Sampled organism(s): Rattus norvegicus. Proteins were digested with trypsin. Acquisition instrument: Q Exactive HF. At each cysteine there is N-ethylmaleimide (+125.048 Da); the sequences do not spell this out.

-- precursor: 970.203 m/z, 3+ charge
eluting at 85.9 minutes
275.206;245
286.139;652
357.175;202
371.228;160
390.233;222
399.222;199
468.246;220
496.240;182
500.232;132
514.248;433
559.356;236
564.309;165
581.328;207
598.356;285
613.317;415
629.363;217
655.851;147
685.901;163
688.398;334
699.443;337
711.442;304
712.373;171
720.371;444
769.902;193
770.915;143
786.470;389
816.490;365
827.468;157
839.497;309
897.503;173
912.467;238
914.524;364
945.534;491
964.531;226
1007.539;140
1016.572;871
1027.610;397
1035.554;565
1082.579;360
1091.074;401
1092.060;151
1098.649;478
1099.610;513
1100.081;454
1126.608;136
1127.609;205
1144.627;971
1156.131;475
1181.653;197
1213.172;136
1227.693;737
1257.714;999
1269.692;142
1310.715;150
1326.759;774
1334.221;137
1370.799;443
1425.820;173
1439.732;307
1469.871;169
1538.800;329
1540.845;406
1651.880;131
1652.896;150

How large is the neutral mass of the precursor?
Neutral mass = 3 × (m/z − 1.00728) = 2907.587 Da.

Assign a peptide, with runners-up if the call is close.
KLENLLQGGEVEEVILQAEKELSLAR
Estimated confidence: high, 99%

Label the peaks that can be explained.
286.139 [internal GEV]; 357.175 [internal LEN]; 371.228 [b3]; 468.246 [b4-NH3]; 559.356 [y5]; 564.309 [y10-NH3(2+)]; 581.328 [b5-NH3]; 598.356 [b5]; 629.363 [y11(2+)]; 655.851 [b12(2+)]; 685.901 [y12(2+)]; 688.398 [y6]; 711.442 [b6]; 720.371 [b13(2+)]; 769.902 [b14(2+)]; 816.490 [y7]; 839.497 [b7]; 945.534 [y8]; 964.531 [prec-NH3(3+)]; 1016.572 [y9]; 1035.554 [y19(2+)]; 1082.579 [b10]; 1091.074 [y20-NH3(2+)]; 1126.608 [y10-H2O]; 1127.609 [y10-NH3]; 1144.627 [y10]; 1156.131 [y21(2+)]; 1181.653 [b11]; 1257.714 [y11]; 1269.692 [y23(2+)]; 1334.221 [y24(2+)]; 1370.799 [y12]; 1439.732 [b13]; 1469.871 [y13]; 1538.800 [b14]; 1651.880 [b15]; 1652.896 [b15 isotope]

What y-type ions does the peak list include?
y5, y6, y7, y8, y9, y10, y11, y12, y13, y19, y21, y23 and y24.

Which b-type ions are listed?
b3, b5, b6, b7, b10, b11, b12, b13, b14 and b15.